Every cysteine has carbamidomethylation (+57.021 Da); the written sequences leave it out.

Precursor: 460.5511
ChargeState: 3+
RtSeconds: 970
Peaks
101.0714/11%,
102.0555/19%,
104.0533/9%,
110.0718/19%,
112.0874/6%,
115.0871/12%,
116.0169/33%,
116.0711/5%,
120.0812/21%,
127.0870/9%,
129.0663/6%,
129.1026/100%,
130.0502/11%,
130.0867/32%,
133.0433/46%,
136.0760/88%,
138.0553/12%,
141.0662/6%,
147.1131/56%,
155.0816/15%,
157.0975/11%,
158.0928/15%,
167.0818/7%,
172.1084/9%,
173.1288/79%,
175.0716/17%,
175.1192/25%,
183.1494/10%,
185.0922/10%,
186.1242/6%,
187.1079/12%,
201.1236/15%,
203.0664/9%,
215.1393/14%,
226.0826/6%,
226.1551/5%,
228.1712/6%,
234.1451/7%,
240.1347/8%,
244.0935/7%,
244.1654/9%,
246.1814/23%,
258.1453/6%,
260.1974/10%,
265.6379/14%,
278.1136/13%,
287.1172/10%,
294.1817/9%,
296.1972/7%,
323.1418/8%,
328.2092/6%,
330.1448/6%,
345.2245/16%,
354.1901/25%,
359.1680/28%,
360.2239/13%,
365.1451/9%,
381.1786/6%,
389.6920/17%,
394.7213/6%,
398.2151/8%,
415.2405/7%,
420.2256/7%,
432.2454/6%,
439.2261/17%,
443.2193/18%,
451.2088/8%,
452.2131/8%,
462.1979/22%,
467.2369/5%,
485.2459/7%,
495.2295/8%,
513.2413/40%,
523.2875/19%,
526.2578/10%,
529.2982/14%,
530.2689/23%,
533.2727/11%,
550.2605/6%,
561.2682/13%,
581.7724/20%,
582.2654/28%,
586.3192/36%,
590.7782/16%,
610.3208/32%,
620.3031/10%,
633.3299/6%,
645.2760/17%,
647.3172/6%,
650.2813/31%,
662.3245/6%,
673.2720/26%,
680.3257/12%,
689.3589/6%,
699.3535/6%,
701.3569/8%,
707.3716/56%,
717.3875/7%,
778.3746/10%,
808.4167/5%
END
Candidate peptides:
1. DSRPGCPSYNVK	0.99
Formula: C57H90N18O20S; Monoisotopic mass: 1378.6299 Da; Explained intensity: 44%; Bond coverage: 9 of 11; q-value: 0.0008
Annotated peaks: 112.0874 [Imm-R-NH3]; 129.1026 [y1-H2O]; 130.0867 [y1-NH3]; 133.0433 [Imm-C(cam)]; 136.0760 [Imm-Y]; 147.1131 [y1]; 175.0716 [a2]; 203.0664 [b2]; 228.1712 [y2-H2O]; 246.1814 [y2]; 354.1901 [y6²⁺]; 359.1680 [b3]; 360.2239 [y3]; 365.1451 [internal-SYN]; 398.2151 [internal-SRPG]; 462.1979 [internal-PSYN]; 485.2459 [a5]; 495.2295 [b5-H2O]; 513.2413 [b5]; 523.2875 [y4]; 561.2682 [internal-PSYNV]; 610.3208 [y5]; 645.2760 [a6]; 673.2720 [b6]; 689.3589 [y6-H2O]; 707.3716 [y6]

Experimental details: The analysed material came from Actinia fragacea. The sample: extract: SDT buffer protein extract, trypsin digest. Proteolysis: trypsin. Instrument: Q Exactive HF (fragmentation by HCD).